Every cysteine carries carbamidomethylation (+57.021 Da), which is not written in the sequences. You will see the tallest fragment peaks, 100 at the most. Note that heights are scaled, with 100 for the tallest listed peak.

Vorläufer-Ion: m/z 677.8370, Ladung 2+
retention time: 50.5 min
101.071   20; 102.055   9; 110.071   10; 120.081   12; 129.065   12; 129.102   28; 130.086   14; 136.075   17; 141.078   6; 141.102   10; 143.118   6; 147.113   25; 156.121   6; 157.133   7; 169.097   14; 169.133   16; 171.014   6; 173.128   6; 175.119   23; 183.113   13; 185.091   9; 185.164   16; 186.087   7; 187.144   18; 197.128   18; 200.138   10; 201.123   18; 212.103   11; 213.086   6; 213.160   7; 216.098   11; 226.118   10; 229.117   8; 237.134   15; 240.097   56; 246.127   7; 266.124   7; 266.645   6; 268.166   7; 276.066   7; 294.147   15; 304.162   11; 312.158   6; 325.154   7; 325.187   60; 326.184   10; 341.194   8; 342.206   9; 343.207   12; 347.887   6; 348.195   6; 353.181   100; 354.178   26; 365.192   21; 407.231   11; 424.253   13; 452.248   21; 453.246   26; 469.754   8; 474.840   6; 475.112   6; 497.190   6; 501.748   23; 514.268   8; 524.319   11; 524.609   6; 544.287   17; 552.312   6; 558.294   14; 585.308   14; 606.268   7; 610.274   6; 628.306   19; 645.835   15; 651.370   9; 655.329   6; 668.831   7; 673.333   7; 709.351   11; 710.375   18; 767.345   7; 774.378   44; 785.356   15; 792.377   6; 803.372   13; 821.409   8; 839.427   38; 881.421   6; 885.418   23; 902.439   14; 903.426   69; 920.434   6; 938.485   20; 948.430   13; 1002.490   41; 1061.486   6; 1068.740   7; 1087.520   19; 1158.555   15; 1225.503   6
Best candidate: [Gln->pyro-Glu]-QQIVETEHLM[Oxidation]K (99%)
Share of listed intensity explained: 48%; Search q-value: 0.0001; Protein: Clp R domain-containing protein (AXG93_2528s1600, A0A176WPN8); Organism: Marchantia polymorpha; Order not fixed by the main ion series: Q1-Q2
Annotation:
imm Q	101.07
imm E	102.06
imm H	110.07
y1-H2O	129.10
y1-NH3	130.09
y1	147.11
a2	212.10
b2	240.10
y2	294.15
a3	325.19
b3	353.18
y3	407.23
a4	424.25
b4	452.25
y8++	501.75
y4	544.29
y9++	558.29
precursor-CH4SO++	645.84
precursor-H2O++	668.83
y5	673.33
y6	774.38
y7-CH4SO	839.43
y7-H2O	885.42
y7	903.43
y8-CH4SO	938.49
y8	1002.49

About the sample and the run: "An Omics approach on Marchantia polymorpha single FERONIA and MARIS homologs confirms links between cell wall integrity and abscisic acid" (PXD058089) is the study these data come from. The biological source of the sample is Marchantia polymorpha. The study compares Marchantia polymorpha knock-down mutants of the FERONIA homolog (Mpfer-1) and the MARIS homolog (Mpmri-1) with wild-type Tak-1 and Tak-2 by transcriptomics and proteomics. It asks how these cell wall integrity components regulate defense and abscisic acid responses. Experimental condition: run type: fraction series; material: thallus with rhizoids; pooled conditions: Tak-1, Tak-2, Mpfer-1, Mpmri-1; extract: strong cation exchange fractionation; fraction: SCX fraction 7. Enzyme used for proteolysis: trypsin. Instrument = Q Exactive Plus; fragmentation = HCD.